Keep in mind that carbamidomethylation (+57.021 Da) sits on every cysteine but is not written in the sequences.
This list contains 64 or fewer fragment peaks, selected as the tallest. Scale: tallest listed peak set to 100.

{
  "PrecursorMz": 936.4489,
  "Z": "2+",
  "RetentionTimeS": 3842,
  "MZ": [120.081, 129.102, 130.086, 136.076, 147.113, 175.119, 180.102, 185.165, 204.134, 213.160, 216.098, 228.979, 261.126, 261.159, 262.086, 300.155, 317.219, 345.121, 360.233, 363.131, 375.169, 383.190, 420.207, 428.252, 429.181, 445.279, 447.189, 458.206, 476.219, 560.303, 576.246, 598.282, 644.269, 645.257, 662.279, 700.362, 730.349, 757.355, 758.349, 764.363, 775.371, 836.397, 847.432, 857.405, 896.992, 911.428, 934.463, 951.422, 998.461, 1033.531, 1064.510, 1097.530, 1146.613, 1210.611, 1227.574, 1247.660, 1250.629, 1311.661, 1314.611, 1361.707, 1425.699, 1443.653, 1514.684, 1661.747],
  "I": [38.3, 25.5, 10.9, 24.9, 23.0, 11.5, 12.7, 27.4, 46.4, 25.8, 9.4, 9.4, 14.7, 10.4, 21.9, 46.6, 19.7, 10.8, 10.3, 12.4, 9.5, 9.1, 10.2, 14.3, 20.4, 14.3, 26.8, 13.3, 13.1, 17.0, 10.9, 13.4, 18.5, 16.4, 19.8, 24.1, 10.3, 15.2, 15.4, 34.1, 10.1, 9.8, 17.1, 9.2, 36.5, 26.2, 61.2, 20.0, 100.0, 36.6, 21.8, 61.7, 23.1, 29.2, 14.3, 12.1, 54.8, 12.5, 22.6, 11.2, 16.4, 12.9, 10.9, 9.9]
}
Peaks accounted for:
| m/z | ion |
|---|---|
| 120.081 | immonium F |
| 129.102 | y1-H2O+ |
| 130.086 | y1-NH3+ |
| 147.113 | y1+ |
| 185.165 | int(LV-CO) |
| 204.134 | y2+ |
| 213.160 | int(LV) |
| 216.098 | int(NT) |
| 261.126 | int(LM[Oxidation]) |
| 262.086 | int(M[Oxidation]N) |
| 300.155 | b3+ |
| 317.219 | y3+ |
| 345.121 | int(M[Oxidation]NT-H2O) |
| 363.131 | int(M[Oxidation]NT) |
| 375.169 | int(LM[Oxidation]N) |
| 383.190 | b4-CH4SO+ |
| 428.252 | y4-NH3+ |
| 429.181 | b4-H2O+ |
| 445.279 | y4+ |
| 447.189 | b4+ |
| 476.219 | int(LM[Oxidation]NT) |
| 560.303 | y5+ |
| 598.282 | b6-CH4SO+ |
| 644.269 | b6-H2O+ |
| 645.257 | b6-NH3+ |
| 662.279 | b6+ |
| 700.362 | y7-CH4SO+ |
| 757.355 | b7-H2O+ |
| 764.363 | y7+ |
| 775.371 | b7+ |
| 847.432 | y8-CH4SO+ |
| 857.405 | b8-NH3+ |
| 911.428 | y8+ |
| 934.463 | y9-CH4SO+ |
| 998.461 | y9+ |
| 1033.531 | y10-CH4SO+ |
| 1097.530 | y10+ |
| 1146.613 | y11-CH4SO+ |
| 1210.611 | y11+ |
| 1247.660 | y12-CH4SO+ |
| 1311.661 | y12+ |
| 1361.707 | y13-CH4SO+ |
| 1425.699 | y13+ |
Candidate peptides:
#1 ADLM[Oxidation]NTLVSFGM[Oxidation]DQIGK (confident, 99%)
Modified residues: oxidation on M4 and oxidation on M12
Molecular formula: C79H130N20O28S2
Calculated monoisotopic mass: 1870.8805 Da
Error: +1.5 ppm
Intensity explained: 74%
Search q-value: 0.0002
Neutral mass: 1870.883 Da
Residues whose order the peaks leave open: A1-L3, G11-M12

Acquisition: Conditions of this sample: organism: Metallosphaera javensis and Candidatus Micrarchaeota ARM-1; material: whole cells; treatment: co-culture with symbiont ARM-1. The proteins were cleaved with trypsin. For these measurements the instrument was Orbitrap Exploris 480 and fragmentation was done by HCD.